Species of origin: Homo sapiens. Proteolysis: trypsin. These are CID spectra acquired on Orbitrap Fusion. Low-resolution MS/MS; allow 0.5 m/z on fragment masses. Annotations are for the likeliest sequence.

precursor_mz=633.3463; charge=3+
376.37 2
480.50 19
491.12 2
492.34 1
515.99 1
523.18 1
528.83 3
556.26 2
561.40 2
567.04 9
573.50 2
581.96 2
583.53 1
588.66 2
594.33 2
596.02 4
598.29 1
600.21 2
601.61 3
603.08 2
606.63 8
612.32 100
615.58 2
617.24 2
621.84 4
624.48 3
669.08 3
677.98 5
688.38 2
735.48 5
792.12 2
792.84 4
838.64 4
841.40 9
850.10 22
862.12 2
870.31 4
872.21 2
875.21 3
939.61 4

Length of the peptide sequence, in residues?
A total of 10 residues.

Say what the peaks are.
376.37 [y(1)], 939.61 [y(6)], 480.50 [b(4)++], 596.02 [b(6)++], 688.38 [b(8)++]

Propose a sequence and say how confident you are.
(tmt)-AK(tmt)WDAC(cam)ANM(ox)K(tmt)
Estimated confidence: strong, 95%

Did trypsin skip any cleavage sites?
Cleavage was missed after K2, for a total of 1.